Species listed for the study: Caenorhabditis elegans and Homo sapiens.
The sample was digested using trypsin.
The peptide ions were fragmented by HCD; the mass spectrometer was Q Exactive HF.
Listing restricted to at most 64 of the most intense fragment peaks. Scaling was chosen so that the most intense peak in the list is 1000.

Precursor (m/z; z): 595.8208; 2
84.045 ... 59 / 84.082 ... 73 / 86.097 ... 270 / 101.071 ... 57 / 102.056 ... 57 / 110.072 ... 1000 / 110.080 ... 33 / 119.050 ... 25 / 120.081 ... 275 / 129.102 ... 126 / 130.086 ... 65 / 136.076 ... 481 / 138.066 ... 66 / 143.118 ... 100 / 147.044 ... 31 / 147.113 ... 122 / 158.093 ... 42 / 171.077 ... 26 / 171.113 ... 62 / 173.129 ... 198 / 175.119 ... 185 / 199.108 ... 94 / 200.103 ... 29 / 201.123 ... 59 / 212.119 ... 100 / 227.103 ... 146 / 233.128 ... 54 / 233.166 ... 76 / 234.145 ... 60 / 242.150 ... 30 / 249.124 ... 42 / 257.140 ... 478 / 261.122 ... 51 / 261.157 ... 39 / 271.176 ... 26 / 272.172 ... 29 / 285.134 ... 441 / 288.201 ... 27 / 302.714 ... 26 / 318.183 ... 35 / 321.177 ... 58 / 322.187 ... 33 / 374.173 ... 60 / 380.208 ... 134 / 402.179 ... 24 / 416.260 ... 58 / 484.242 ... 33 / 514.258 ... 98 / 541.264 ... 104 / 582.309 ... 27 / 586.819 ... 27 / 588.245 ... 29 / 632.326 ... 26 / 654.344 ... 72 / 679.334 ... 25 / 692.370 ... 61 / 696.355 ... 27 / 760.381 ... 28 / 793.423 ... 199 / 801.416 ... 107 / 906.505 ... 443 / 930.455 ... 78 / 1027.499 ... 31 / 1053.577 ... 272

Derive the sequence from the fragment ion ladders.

For the precursor at m/z 595.8208 in charge state 2+, the neutral mass is 1189.627 Da.

The y series is read from the C-terminus and starts from water plus a proton (19.018):
y1 175.119: +156.101 = R
y2 288.201: +113.082 = L/I
y3 416.260: +128.059 = Q
y5 692.370: +276.110 = possibly E + F
y6 793.423: +101.053 = T
y7 906.505: +113.082 = L/I
y8 1053.577: +147.072 = F
MH+ minus the last y ion: 137.06 = H

Reading, N- to C-terminus: HFLT[276.110 Da]QLR (unresolved stretches are given as masses). Leu and Ile weigh the same, so both are written L.

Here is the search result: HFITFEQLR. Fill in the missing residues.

- FE: calculated 276.111, observed 276.110
The whole peptide comes to 1189.624 Da, against 1189.627 measured.

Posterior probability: 99%
Assignments:
* 84.045 = immonium E-H2O
* 86.097 = immonium L/I
* 101.071 = immonium Q
* 102.056 = immonium E
* 110.072 = immonium H
* 120.081 = immonium F
* 158.093 = y1-NH3
* 175.119 = y1
* 242.150 = QL internal
* 249.124 = TF internal
* 257.140 = a2
* 271.176 = y2-NH3
* 285.134 = b2
* 288.201 = y2
* 380.208 = b3-H2O
* 416.260 = y3
* 586.819 = parent-H2O++
* 692.370 = y5
* 793.423 = y6
* 906.505 = y7
* 1053.577 = y8